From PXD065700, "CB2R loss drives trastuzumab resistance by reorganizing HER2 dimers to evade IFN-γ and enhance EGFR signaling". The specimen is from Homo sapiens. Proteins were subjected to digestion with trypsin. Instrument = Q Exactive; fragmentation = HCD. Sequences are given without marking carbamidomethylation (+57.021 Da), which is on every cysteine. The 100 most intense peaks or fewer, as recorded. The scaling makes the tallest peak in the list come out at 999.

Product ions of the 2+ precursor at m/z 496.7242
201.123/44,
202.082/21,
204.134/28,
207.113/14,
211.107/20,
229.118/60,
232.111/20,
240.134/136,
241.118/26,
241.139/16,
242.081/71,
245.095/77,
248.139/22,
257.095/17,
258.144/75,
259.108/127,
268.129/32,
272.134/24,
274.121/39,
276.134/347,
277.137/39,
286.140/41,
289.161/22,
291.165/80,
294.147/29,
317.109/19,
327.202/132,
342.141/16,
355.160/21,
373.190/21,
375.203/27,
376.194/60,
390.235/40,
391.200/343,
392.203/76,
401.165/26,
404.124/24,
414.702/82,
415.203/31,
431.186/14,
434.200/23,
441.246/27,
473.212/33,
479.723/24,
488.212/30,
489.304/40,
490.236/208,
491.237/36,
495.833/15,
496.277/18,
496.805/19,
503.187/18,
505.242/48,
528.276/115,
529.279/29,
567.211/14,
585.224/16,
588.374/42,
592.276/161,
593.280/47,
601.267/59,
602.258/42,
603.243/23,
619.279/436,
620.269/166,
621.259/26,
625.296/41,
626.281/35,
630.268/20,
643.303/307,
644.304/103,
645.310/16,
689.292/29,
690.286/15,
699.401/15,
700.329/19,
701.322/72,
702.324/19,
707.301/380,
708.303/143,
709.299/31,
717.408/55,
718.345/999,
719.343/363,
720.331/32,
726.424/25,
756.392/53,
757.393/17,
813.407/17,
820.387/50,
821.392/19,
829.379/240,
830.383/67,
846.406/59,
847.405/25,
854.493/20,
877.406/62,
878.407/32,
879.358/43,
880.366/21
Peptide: DGLDSNPM(ox)K - secure, 99%
Mods: oxidation on M8
Chemical formula: C39H65N11O17S
Monoisotopic mass: 991.4281 Da
Share of listed intensity explained: 33%
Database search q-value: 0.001
Source protein: Cannabinoid receptor 2 (CNR2, P34972)
Organism: Homo sapiens
Assigned peaks: 707.30 -> y6+, 391.20 -> y3+, 643.30 -> y6-CH4SO+, 592.28 -> y5+, 708.30 -> y6+ iso1, 327.20 -> y3-CH4SO+, 528.28 -> y5-CH4SO+, 644.30 -> y6-CH4SO+ iso1, 392.20 -> y3+ iso1, 258.14 -> a3+, 877.41 -> y8+, 756.39 -> y7-CH4SO+, 820.39 -> y7+, 505.24 -> y4+, 593.28 -> y5+ iso1, 286.14 -> b3+, 268.13 -> b3-H2O+, 878.41 -> y8+ iso1, 488.21 -> p-NH3++, 294.15 -> y2+, 529.28 -> y5-CH4SO+ iso1, 689.29 -> y6-H2O+, 441.25 -> y4-CH4SO+, 401.17 -> b4+, 373.19 -> y3-H2O+, 317.11 -> internal DSN, 821.39 -> y7+ iso1, 813.41 -> y8-CH4SO+, 757.39 -> y7-CH4SO+ iso1, 645.31 -> y6-CH4SO+ iso2
Probably co-isolated: FQVENSNR, 2+, precursor 497.24. Ions: 276.13 -> b2+, 289.16 -> y2+, 375.20 -> b3+, 376.19 -> y3+, 490.24 -> y4+, 619.28 -> y5+, 718.35 -> y6+, 846.41 -> y7+